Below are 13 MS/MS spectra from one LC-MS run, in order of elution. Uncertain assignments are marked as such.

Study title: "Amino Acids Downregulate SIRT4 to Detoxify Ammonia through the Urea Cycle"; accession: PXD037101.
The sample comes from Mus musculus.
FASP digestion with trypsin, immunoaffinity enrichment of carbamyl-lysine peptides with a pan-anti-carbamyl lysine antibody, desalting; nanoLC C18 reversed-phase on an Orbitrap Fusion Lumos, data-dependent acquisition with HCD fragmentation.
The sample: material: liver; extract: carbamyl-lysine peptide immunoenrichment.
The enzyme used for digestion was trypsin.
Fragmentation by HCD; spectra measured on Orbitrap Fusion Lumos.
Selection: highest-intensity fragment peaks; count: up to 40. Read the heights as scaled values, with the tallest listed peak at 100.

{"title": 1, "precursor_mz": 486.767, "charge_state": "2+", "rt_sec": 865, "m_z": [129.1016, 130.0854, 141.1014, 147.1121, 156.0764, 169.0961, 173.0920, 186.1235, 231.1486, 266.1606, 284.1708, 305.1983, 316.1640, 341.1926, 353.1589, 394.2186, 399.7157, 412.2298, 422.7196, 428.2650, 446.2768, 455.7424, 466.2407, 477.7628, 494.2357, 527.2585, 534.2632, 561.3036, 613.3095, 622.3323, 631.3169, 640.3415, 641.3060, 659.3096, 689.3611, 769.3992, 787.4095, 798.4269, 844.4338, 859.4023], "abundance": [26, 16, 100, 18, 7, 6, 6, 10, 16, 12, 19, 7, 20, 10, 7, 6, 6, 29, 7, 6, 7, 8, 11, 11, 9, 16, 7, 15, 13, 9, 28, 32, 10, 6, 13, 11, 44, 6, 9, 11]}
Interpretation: K[Carbamidomethyl]FLDAGHK [40%]; or [Carbamidomethyl]-KFLDAGHK [30%]
These differ only in where the modification sits.
Identified fragments for the leading candidate: 129.1016: y1-H2O; 130.0854: y1-NH3; 147.1121: y1; 266.1606: y2-H2O; 284.1708: y2; 305.1983: a2; 316.1640: b2-NH3; 341.1926: y3; 394.2186: y4-H2O; 412.2298: y4; 428.2650: b3-H2O; 446.2768: b3; 477.7628: p-H2O²⁺; 527.2585: y5; 561.3036: b4; 622.3323: y6-H2O; 640.3415: y6; 689.3611: b6; 769.3992: y7-H2O; 787.4095: y7

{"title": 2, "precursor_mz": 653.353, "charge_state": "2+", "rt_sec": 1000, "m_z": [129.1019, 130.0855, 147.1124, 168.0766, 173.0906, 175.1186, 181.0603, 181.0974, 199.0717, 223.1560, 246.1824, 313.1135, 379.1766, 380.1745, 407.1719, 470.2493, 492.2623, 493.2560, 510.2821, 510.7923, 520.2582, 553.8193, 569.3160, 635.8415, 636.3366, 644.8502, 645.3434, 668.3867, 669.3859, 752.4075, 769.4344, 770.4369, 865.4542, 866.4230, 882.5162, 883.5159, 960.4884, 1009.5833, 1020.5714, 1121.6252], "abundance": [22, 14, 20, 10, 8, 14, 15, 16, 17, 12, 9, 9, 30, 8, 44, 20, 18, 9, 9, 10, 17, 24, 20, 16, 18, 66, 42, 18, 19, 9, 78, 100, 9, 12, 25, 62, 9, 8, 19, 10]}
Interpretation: QGTHITVVAHSR [99%]
Explained intensity: 37%
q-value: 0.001
Species: Mus musculus
Identified fragments: 168.0766: b2-H2O; 175.1186: y1; 407.1719: b4-NH3; 470.2493: y4; 510.2821: y9²⁺; 520.2582: b5-NH3; 569.3160: y5; 644.8502: p-NH3²⁺; 668.3867: y6; 752.4075: y7-NH3; 769.4344: y7; 882.5162: y8

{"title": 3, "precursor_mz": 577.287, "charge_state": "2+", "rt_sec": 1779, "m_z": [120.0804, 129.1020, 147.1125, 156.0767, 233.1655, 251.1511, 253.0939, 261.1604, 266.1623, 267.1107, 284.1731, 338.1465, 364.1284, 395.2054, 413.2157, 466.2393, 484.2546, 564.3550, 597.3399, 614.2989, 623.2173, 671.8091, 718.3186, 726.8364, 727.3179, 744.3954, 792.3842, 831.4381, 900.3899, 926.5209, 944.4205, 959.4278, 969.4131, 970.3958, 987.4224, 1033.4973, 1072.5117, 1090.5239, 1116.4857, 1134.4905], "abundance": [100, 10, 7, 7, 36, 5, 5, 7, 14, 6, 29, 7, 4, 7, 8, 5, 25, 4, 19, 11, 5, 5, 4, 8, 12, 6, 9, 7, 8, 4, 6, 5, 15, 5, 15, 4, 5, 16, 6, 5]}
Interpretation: HLIVTPAGC[Carbamidomethyl]GE [35%]
Identified fragments: 251.1511: b2; 466.2393: b9-H2O²⁺; 564.3550: b5

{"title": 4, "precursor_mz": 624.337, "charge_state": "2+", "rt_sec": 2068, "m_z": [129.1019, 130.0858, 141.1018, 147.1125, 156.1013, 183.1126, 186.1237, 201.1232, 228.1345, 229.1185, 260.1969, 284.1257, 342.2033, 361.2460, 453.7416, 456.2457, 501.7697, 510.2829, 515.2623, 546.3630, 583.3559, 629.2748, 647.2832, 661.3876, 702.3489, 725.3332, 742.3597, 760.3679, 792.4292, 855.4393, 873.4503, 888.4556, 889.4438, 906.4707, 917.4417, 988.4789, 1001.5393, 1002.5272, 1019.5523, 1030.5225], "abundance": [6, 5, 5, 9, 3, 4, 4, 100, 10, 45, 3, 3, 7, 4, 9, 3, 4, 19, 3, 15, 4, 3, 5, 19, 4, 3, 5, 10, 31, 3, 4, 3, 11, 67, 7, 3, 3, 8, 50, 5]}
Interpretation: DILNMDK[Carbamidomethyl]TLK [75%]
Identified fragments: 129.1019: y1-H2O; 130.0858: y1-NH3; 147.1125: y1; 201.1232: a2; 228.1345: int(LN); 229.1185: b2; 260.1969: y2; 342.2033: b3; 361.2460: y3; 453.7416: y7²⁺; 456.2457: b4; 501.7697: y8-NH3²⁺; 510.2829: y8²⁺; 546.3630: y4; 661.3876: y5; 792.4292: y6; 888.4556: y7-H2O; 889.4438: y7-NH3; 906.4707: y7; 988.4789: b8; 1001.5393: y8-H2O; 1002.5272: y8-NH3; 1019.5523: y8

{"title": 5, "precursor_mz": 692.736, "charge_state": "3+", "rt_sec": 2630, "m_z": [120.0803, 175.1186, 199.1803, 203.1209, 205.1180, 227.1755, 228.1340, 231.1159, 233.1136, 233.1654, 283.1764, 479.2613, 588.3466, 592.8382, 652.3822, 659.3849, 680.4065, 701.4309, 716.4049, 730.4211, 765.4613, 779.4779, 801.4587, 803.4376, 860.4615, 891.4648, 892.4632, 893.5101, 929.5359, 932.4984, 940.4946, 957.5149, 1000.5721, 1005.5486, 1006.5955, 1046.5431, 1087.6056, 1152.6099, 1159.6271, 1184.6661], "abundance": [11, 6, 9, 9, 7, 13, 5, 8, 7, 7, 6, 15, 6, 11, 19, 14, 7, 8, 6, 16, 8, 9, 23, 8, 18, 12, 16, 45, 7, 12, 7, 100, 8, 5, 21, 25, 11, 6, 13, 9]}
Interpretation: AGIPK[Carbamidomethyl]GVVNILPGSGSLVGQR [60%]; or [Carbamidomethyl]-AGIPKGVVNILPGSGSLVGQR [5%]
These differ only in where the modification sits.
Identified fragments for the leading candidate: 175.1186: y1; 199.1803: int(IL-CO); 227.1755: int(IL); 228.1340: int(NI); 283.1764: int(PK[Carbamidomethyl]); 479.2613: y10²⁺; 652.3822: int(PK[Carbamidomethyl]GVVN); 659.3849: y6; 680.4065: b7; 716.4049: y7; 779.4779: b8; 803.4376: y8; 860.4615: y9; 893.5101: b9; 940.4946: y10-NH3; 957.5149: y10; 1006.5955: b10

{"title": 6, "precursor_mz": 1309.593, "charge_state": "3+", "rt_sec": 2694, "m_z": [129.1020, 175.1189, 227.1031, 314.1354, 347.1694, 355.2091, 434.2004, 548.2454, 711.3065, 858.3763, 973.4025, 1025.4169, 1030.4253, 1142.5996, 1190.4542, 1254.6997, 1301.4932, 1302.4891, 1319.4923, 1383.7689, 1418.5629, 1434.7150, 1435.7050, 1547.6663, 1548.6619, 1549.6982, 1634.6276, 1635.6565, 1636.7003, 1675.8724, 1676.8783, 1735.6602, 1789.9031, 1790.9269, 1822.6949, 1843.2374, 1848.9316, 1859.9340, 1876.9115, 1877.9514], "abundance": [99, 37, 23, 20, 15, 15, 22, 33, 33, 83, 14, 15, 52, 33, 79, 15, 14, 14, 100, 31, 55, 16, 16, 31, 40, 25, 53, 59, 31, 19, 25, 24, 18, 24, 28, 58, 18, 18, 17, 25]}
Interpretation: IKPTRPLGLFMEYEN[Deamidated]SPESTSEVEC[Carbamidomethyl]GDFYNSGDR selected as M+1 [85%]
Explained intensity: 64%
Species: Mus musculus
Identified fragments: 175.1189: y1; 227.1031: int(PE); 314.1354: int(SPE); 347.1694: y3; 355.2091: int(PTR); 434.2004: y4; 548.2454: y5; 711.3065: y6; 858.3763: y7; 973.4025: y8; 1030.4253: y9; 1190.4542: y10; 1301.4932: y11-H2O; 1302.4891: y11-NH3; 1319.4923: y11; 1383.7689: b12; 1418.5629: y12; 1634.6276: y14; 1675.8724: b14; 1676.8783: b14 iso1; 1735.6602: y15; 1790.9269: b15; 1822.6949: y16; 1859.9340: b16-H2O; 1877.9514: b16

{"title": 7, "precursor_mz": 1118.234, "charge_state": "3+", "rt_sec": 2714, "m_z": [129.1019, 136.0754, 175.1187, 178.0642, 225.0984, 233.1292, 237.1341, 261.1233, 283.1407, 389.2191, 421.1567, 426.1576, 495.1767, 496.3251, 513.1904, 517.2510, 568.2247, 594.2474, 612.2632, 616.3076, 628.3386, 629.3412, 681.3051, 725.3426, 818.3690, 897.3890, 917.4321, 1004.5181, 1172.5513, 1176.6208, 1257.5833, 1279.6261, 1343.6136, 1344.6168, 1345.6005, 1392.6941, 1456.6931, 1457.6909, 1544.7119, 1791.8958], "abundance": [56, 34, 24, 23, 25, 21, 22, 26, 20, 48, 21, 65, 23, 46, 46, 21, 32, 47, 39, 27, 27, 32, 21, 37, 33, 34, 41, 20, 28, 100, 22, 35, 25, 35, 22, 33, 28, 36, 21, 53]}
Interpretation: C[Carbamidomethyl]QHSVLGDFKPYKPGQAYVPC[Carbamidomethyl]YFIHVLK selected as M+1 [90%]
Explained intensity: 67%
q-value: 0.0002
Species: Mus musculus
Identified fragments: 129.1019: y1-H2O; 136.0754: imm. Y; 225.0984: int(HS); 233.1292: int(PY-CO); 237.1341: int(HV); 261.1233: int(PY); 283.1407: int(PGQ); 389.2191: int(KPY); 421.1567: int(PC[Carbamidomethyl]Y); 426.1576: b3; 495.1767: b4-H2O; 496.3251: y4; 513.1904: b4; 568.2247: int(PC[Carbamidomethyl]YF); 594.2474: b5-H2O; 612.2632: b5; 616.3076: int(PGQAYV); 681.3051: int(PC[Carbamidomethyl]YFI); 725.3426: b6; 818.3690: int(PC[Carbamidomethyl]YFIH); 897.3890: b8; 1172.5513: b10; 1176.6208: y9; 1791.8958: y15

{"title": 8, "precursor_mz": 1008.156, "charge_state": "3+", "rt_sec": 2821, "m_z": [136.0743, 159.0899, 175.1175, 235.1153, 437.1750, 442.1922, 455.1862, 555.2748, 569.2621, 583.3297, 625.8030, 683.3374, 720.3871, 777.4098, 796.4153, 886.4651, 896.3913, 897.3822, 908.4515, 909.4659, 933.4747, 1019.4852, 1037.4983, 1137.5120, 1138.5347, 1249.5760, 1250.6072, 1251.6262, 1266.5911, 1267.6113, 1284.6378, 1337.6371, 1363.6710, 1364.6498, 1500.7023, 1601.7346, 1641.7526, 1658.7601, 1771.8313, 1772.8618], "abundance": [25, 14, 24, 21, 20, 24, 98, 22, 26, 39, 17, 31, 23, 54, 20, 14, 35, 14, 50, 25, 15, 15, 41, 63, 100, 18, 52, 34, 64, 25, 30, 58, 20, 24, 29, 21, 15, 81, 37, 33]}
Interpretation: WMHPSQELQIIGTYAQTEMGHGTHLR selected as M+1 [99%]
Explained intensity: 79%
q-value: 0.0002
Species: Mus musculus
Identified fragments: 136.0743: imm. Y; 159.0899: imm. W; 175.1175: y1; 437.1750: b3-H2O; 442.1922: int(PSQE); 455.1862: b3; 555.2748: int(PSQEL); 569.2621: b9²⁺; 583.3297: y5; 625.8030: b10²⁺; 683.3374: int(PSQELQ); 720.3871: y6; 777.4098: y7; 908.4515: y8; 1019.4852: y9-H2O; 1037.4983: y9; 1137.5120: b9; 1138.5347: y10; 1249.5760: y11-NH3; 1250.6072: b10; 1266.5911: y11; 1337.6371: y12; 1363.6710: b11; 1500.7023: y13; 1601.7346: y14; 1641.7526: y15-NH3; 1658.7601: y15; 1771.8313: y16

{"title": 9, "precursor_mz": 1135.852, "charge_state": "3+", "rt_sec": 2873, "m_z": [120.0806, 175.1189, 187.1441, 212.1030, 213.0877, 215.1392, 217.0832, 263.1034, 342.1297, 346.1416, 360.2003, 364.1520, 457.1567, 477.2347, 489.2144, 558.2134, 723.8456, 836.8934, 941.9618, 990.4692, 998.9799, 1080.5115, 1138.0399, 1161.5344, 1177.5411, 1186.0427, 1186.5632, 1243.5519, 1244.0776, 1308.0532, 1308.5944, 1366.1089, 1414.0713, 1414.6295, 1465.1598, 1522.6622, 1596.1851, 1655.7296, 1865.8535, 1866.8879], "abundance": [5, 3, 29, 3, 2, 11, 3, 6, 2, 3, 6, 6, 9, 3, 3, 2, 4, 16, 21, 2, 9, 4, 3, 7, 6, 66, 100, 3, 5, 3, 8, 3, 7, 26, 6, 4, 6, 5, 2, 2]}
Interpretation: TIFDTPDEDPN[Deamidated]YNPLPEERPGGFAWGEGQR [98%]
Explained intensity: 78%
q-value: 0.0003
Species: Mus musculus
Identified fragments: 120.0806: imm. F; 175.1189: y1; 187.1441: a2; 212.1030: int(NP); 213.0877: int(PD); 215.1392: b2; 217.0832: int(DT); 263.1034: int(FD); 342.1297: int(PDE); 346.1416: int(FDT-H2O); 360.2003: y3; 364.1520: int(FDT); 457.1567: int(PDED); 477.2347: b4; 723.8456: y13²⁺; 836.8934: y15²⁺; 941.9618: y17²⁺; 990.4692: y18-NH3²⁺; 998.9799: y18²⁺; 1080.5115: y19²⁺; 1138.0399: y20²⁺; 1161.5344: y11; 1177.5411: y21-H2O²⁺; 1186.5632: y21²⁺; 1244.0776: y22²⁺; 1308.5944: y23²⁺; 1366.1089: y24²⁺; 1414.6295: y25²⁺; 1465.1598: y26²⁺; 1522.6622: y27²⁺; 1596.1851: y28²⁺; 1655.7296: y15-NH3

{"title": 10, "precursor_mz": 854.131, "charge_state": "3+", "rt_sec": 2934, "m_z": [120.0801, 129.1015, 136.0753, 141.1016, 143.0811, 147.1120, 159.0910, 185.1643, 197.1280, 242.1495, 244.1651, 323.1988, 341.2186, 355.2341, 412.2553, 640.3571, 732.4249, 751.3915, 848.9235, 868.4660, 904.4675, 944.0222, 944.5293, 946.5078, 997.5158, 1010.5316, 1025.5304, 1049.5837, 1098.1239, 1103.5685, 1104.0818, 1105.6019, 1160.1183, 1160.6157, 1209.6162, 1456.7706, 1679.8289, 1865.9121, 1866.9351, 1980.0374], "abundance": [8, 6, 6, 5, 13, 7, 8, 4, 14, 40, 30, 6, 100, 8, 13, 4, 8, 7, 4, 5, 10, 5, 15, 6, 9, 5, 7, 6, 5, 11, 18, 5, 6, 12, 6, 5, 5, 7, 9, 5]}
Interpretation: AAVLWELHK[Carbamidomethyl]PFTIEDIEVAPPK [65%]; or AAVLWELH[Carbamidomethyl]KPFTIEDIEVAPPK [10%]
These differ only in where the modification sits.
Identified fragments for the leading candidate: 120.0801: imm. F; 129.1015: y1-H2O; 143.0811: b2; 147.1120: y1; 159.0910: imm. W; 242.1495: b3; 244.1651: y2; 341.2186: y3; 355.2341: b4; 412.2553: y4; 640.3571: y6; 868.4660: y8; 904.4675: b15²⁺; 997.5158: y9; 1010.5316: y17²⁺; 1025.5304: b17²⁺; 1103.5685: y18²⁺; 1105.6019: b9; 1160.1183: y19²⁺; 1160.6157: y19²⁺ iso1

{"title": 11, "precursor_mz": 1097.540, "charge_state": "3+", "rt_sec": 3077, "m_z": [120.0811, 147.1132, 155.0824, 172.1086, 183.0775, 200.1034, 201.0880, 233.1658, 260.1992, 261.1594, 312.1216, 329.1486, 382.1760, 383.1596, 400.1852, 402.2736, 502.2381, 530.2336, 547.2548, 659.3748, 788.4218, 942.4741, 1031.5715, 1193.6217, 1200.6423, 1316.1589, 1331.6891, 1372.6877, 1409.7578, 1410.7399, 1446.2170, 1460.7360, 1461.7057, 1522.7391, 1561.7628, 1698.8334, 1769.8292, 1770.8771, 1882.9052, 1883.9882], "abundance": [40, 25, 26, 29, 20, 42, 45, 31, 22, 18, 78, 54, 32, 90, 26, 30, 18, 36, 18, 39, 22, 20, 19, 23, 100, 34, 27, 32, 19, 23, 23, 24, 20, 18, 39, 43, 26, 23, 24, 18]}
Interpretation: QAEAFLN[Deamidated]NQEYVLAHTEMPTTLEGAEAAIK [30%]; or QAEAFLNN[Deamidated]QEYVLAHTEMPTTLEGAEAAIK [25%]; or QAEAFLNNQ[Deamidated]EYVLAHTEMPTTLEGAEAAIK [10%]; or QAEAFLNNQEYVLAHTEMPTTLEGAEAAIK selected as M+1 [5%]
Identified fragments for the leading candidate: 120.0811: imm. F; 147.1132: y1; 172.1086: a2; 183.0775: b2-NH3; 200.1034: b2; 201.0880: int(AE); 233.1658: int(FL-CO); 260.1992: y2; 261.1594: int(FL); 312.1216: b3-NH3; 329.1486: b3; 382.1760: b4-H2O; 383.1596: b4-NH3; 400.1852: b4; 402.2736: y4; 530.2336: b5-NH3; 547.2548: b5; 659.3748: y7; 788.4218: y8; 1200.6423: y12; 1316.1589: y24²⁺; 1331.6891: y13; 1372.6877: y25²⁺; 1446.2170: y26²⁺; 1460.7360: y14; 1561.7628: y15; 1698.8334: y16

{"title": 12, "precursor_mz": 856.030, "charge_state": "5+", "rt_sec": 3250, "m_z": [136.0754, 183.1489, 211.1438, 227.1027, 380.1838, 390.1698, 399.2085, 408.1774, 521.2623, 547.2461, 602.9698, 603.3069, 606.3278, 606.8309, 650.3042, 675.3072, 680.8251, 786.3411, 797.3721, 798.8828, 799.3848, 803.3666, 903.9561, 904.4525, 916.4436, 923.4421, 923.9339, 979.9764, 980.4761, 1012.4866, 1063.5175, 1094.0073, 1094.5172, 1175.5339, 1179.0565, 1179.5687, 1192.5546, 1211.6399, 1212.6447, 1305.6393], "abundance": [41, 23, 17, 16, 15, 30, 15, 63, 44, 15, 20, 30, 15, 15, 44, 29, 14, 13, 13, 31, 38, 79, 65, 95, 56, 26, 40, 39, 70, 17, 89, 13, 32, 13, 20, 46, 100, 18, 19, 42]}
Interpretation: AFVTHGGAN[Deamidated]GVYEAIYHGIPMIGIPLFGEQHDNIAHMVAK [50%]
Identified fragments: 136.0754: imm. Y; 399.2085: int(GIPM); 602.9698: y16³⁺; 603.3069: y16³⁺ iso1; 798.8828: y14²⁺; 799.3848: y14²⁺ iso1; 903.9561: y16²⁺; 904.4525: y16²⁺ iso1; 923.4421: b18²⁺; 979.9764: b19²⁺; 980.4761: y18-NH3²⁺; 1012.4866: b11; 1094.0073: b21²⁺; 1094.5172: b21²⁺ iso1; 1175.5339: b12; 1179.0565: b23²⁺

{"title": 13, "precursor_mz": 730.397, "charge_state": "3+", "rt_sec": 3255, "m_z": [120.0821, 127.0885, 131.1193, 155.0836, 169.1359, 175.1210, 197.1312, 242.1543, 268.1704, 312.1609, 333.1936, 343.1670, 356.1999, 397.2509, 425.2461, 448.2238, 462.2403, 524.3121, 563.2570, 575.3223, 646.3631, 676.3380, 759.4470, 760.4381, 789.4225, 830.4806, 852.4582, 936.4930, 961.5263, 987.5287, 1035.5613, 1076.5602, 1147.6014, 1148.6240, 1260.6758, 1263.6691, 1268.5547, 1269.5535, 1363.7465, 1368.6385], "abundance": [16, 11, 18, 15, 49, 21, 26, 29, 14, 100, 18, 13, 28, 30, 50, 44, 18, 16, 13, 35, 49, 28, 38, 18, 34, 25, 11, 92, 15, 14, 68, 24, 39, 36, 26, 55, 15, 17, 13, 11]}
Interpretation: LQNIQFK[Carbamidomethyl]LADMALALESAR [70%]
Identified fragments: 120.0821: imm. F; 175.1210: y1; 242.1543: b2; 333.1936: y3; 356.1999: b3; 462.2403: y4; 575.3223: y5; 646.3631: y6; 759.4470: y7; 830.4806: y8; 852.4582: y15-NH3²⁺; 961.5263: y9; 1076.5602: y10; 1147.6014: y11; 1260.6758: y12